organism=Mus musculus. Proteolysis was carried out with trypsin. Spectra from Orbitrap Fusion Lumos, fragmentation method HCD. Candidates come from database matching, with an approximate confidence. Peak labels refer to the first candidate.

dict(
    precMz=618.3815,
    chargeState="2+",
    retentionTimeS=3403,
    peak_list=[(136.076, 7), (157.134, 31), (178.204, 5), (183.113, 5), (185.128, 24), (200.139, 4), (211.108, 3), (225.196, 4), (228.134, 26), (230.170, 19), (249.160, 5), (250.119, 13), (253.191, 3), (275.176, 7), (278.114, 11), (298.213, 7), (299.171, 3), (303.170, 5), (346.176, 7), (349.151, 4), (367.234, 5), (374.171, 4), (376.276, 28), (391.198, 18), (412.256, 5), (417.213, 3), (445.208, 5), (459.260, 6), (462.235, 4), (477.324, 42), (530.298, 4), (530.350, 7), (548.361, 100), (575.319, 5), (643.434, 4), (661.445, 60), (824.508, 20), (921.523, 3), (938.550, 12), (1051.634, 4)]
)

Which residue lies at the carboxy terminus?
Lysine [K].

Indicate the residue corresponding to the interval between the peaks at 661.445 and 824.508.
The separation is 163.063, consistent with tyrosine (Y) at residue mass 163.063.

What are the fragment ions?
376.276 = y1 | 477.324 = y2 | 548.361 = y3 | 661.445 = y4 | 824.508 = y5 | 938.550 = y6 | 1051.634 = y7 | 185.128 = b2 | 298.213 = b3 | 412.256 = b4 | 575.319 = b5 | 530.350 = y3-H2O | 643.434 = y4-H2O | 921.523 = y6-NH3 | 157.134 = a2 | 200.139 = LN-CO internal | 228.134 = LN internal | 250.119 = NY-CO internal | 278.114 = NY internal | 391.198 = LNY internal | 462.235 = NYIA internal | 136.076 = Y immonium | 230.170 = whole tag

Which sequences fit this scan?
{"AILNYIATK(tmt)": "99%"}

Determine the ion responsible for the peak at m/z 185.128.
m/z 185.128: b2, the first 2 residues (AI), charge 1+.

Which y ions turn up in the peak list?
y1, y2, y3, y4, y5, y6 and y7.

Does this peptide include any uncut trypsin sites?
None present.